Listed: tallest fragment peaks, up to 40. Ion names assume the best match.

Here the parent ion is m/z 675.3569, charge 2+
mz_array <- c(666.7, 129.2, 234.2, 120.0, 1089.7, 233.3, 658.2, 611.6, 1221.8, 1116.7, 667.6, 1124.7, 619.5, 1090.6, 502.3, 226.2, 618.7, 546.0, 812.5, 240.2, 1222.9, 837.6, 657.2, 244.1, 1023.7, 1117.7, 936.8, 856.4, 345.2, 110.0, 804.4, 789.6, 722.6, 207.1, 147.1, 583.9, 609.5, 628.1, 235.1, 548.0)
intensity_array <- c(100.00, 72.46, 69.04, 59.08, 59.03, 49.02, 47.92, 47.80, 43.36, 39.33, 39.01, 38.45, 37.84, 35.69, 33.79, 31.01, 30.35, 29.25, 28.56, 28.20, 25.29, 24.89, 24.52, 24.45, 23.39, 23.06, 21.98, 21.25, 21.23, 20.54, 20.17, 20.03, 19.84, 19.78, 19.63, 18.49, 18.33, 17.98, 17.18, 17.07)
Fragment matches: y3 (345.2); y6 (722.6); y7 (837.6); y8 (936.8); y9 (1023.7); y10 (1124.7); y11 (1221.8); y11++ (611.6); b2 (226.2); prec-H2O++ (666.7); y11 iso1 (1222.9)
Candidate: KPTSVDYVDAVR (firm)
PTMs: none; Monoisotopic mass: 1348.6987 Da; Precursor mass error: +0.4 ppm; Backbone bonds with an ion: 7 of 11; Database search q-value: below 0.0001; Species: Toxoplasma gondii; Observed mass: 1348.699 Da; Order not fixed by the main ion series: Y7-D9, A10-R12

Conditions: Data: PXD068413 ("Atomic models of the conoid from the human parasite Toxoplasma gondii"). Sample source (organism): Toxoplasma gondii. Proteolysis was carried out with trypsin. Instrument used: Orbitrap Eclipse. Low-resolution MS/MS; allow 0.5 m/z on fragment masses.